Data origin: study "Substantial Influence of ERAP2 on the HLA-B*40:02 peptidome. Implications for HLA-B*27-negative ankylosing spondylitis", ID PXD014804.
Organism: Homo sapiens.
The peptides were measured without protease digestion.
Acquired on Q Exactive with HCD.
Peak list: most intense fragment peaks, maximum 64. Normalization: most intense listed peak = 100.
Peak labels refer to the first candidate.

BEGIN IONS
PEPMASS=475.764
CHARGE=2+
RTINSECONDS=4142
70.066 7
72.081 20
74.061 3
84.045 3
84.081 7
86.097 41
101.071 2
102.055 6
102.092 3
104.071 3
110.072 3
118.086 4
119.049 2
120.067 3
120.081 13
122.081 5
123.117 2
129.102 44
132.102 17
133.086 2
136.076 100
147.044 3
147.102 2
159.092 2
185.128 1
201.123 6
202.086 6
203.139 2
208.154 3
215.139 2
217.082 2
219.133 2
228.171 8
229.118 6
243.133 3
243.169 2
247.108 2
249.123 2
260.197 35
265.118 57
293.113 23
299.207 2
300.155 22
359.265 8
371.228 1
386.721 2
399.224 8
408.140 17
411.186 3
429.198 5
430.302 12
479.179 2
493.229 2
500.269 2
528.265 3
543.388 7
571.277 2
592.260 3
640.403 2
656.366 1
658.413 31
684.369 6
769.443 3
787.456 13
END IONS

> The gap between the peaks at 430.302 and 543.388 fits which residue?
The step is 113.086; leucine or isoleucine (L/I) has residue mass 113.084 and matches it.

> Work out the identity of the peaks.
132.10 y1 +L, 260.20 y2 +K, 359.27 y3 +V, 430.30 y4 +A, 543.39 y5 +I, 658.41 y6 +D, 787.46 y7 +E, 293.11 b2 +YE, 408.14 b3 +D, 592.26 b5 +IA, 243.17 y2-NH3, 640.40 y6-H2O, 769.44 y7-H2O, 265.12 a2, 185.13 internal IA, 201.12 internal DI-CO, 228.17 internal VK, 229.12 internal DI, 299.21 internal AVK, 300.16 internal DIA, 399.22 internal DIAV, 429.20 internal EDIA, 72.08 immonium V, 84.05 immonium E-H2O, 84.08 immonium K-NH3, 86.10 immonium L/I, 102.06 immonium E, 136.08 immonium Y

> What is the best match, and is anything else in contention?
YEDIAVKL
How sure: high

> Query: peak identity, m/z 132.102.
m/z 132.102 is labelled y1, which refers to the last residue (L), charge 1+.

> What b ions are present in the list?
b2, b3 and b5.